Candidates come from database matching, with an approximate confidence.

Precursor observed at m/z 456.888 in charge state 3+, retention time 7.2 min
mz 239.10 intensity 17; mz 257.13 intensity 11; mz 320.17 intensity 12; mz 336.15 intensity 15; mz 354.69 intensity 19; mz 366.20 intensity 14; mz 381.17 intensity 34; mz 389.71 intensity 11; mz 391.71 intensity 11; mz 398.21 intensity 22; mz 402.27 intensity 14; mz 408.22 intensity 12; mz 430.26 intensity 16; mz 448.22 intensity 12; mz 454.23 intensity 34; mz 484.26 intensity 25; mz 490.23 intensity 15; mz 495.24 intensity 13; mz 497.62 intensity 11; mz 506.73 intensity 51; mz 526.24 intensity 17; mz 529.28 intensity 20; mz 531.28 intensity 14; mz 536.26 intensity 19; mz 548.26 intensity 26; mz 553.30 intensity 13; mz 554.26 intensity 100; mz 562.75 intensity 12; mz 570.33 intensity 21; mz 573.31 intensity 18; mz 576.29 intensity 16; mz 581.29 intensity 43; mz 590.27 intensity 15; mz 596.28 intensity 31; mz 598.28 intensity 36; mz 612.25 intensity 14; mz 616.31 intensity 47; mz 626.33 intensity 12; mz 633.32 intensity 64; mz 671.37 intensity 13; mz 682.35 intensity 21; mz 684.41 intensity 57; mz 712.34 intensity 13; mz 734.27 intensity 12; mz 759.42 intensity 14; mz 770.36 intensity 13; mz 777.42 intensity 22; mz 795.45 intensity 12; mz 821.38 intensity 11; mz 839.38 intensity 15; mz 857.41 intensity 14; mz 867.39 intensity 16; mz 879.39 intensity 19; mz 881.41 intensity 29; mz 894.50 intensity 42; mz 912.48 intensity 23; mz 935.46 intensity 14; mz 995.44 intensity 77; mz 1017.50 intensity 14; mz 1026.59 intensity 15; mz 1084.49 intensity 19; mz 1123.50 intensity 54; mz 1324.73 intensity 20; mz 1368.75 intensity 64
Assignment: HFNLSHGSDQVK - 98%
PTMs: none | Elemental formula: C59H89N19O19 | Theoretical neutral mass: 1367.6582 Da | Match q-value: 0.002 | Termini: one end was not made by the enzyme | Order not fixed by the main ion series: F2-L4, S5-H6, S8-D9, V11-K12
Assigned peaks: y5 (576.29), y6 (633.32), y8 (857.41), y11(2+) (616.31), b9 (995.44), b10 (1123.50), y8-18 (839.38), b3-18 (381.17), b4-17 (495.24), b5-18 (581.29)

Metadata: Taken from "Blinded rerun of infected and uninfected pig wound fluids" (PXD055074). Taxon: Sus scrofa domesticus. Sample details: material: wound fluid from dressing; time: 24 hours post infection (day 1); extract: endogenous peptides (30 kDa filtrate). Proteolysis was carried out with trypsin. Acquisition was done on timsTOF HT.